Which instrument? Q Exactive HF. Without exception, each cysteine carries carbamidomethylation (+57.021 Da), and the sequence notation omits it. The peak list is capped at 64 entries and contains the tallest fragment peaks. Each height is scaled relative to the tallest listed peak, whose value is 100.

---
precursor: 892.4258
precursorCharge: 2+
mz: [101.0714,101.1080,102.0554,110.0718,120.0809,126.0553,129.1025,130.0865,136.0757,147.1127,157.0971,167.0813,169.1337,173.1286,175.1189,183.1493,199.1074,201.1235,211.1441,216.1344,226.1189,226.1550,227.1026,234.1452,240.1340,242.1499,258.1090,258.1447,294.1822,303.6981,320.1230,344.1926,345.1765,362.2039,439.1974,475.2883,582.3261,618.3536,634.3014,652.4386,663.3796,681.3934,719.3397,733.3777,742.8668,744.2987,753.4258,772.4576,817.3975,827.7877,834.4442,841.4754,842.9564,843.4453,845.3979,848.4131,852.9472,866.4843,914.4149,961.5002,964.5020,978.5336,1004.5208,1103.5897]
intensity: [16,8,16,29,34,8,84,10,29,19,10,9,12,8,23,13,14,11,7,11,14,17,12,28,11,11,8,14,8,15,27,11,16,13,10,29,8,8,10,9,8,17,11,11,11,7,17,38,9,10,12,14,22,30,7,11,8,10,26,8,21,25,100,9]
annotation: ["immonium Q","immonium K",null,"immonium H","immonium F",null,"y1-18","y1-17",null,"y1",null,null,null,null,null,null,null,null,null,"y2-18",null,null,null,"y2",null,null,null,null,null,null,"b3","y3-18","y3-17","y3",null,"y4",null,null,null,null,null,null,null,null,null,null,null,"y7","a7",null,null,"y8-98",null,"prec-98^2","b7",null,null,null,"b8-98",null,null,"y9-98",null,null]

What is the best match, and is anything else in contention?
FGDFLQHS(ph)PSILQSK
Confidence: near certain
Other candidates: none close

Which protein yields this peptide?
Kinesin-like protein KIF20B (KIF20B, Q96Q89), residues 1733 to 1747.

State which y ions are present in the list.
y1, y2, y3, y4 and y7.

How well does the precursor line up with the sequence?
Expected m/z 892.4244; deviation +1.6 ppm.